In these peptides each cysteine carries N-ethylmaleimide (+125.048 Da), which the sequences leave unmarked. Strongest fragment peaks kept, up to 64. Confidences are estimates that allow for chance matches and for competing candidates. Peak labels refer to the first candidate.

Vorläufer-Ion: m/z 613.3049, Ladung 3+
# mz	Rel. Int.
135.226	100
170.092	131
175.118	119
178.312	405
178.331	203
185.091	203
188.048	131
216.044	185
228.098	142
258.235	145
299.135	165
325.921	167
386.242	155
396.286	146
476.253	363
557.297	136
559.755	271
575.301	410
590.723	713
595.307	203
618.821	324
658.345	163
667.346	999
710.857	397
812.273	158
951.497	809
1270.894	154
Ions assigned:
175.118,y_1
951.497,y_9
476.253,y_9++
575.301,y_11++
618.821,y_12++
667.346,y_13++
710.857,y_14++
658.345,y_13-H2O++
228.098,b_3-H2O
299.135,b_4-H2O
185.091,internal-SP
Interpretation: SASATSPSPTPSTGSHPLR (0.90)
PTMs: none; Chemical formula: C76H124N24O29; Bonds covered: 6 of 18; Cleavage: one end was not made by the enzyme

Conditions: Organisms in this study: Yarrowia lipolytica and Rhodotorula toruloides. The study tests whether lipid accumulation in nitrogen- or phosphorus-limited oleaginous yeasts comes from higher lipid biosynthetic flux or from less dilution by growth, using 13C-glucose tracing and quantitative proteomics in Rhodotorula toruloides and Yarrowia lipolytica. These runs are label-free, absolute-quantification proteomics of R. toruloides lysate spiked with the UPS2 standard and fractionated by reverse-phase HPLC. Sample conditions: strain: IFO0880; material: cells; method: label-free data-dependent acquisition, Orbitrap Fusion Lumos. The protein sample was treated with trypsin for digestion. Spectra were acquired by HCD fragmentation.